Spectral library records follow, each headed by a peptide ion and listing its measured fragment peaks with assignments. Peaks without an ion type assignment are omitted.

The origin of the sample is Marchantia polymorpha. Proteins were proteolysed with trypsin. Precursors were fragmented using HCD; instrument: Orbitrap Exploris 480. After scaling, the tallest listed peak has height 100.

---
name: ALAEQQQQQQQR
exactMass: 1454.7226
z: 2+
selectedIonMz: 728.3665
mz_array: [157.133, 173.092, 175.119, 185.128, 201.087, 240.098, 256.165, 257.124, 258.108, 286.151, 303.177, 311.134, 329.145, 357.213, 385.182, 385.208, 414.209, 431.235, 457.204, 513.269, 542.269, 559.294, 641.325, 670.326, 687.353, 769.378, 798.386, 815.411, 926.442, 943.469, 1054.503, 1071.529, 1182.558, 1183.548, 1200.570, 1254.585, 1271.608]
intensity_array: [79, 14, 33, 92, 42, 26, 47, 24, 8, 6, 31, 5, 16, 12, 8, 13, 9, 38, 4, 8, 7, 52, 6, 17, 70, 6, 22, 86, 26, 100, 35, 70, 7, 9, 41, 13, 48]
annotation: ["a2", "AE-CO internal", "y1", "b2", "AE internal", "EQ-H2O internal", "b3", "QQ internal", "EQ internal", "y2-NH3", "y2", "AEQ-H2O internal", "AEQ internal", "a4", "QQQ internal", "b4", "y3-NH3", "y3", "AEQQ internal", "b5", "y4-NH3", "y4", "b6", "y5-NH3", "y5", "b7", "y6-NH3", "y6", "y7-NH3", "y7", "y8-NH3", "y8", "y9-H2O", "y9-NH3", "y9", "y10-NH3", "y10"]
Posterior probability: 0.99

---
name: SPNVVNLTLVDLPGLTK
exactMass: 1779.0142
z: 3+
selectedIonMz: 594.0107
mz_array: [129.102, 201.123, 248.160, 268.165, 311.170, 369.212, 370.209, 398.204, 497.270, 515.318, 611.313, 628.401, 724.398, 743.429, 807.435, 842.499, 955.578]
intensity_array: [12, 13, 21, 16, 23, 16, 12, 29, 20, 100, 24, 30, 14, 53, 27, 29, 18]
annotation: ["y1-H2O", "y4-NH3++", "y2", "LPG internal", "PNV internal", "PGLT internal", "a4", "b4", "b5", "y5", "b6", "y6", "b7", "y7", "b8-H2O", "y8", "y9"]
Posterior probability: 0.99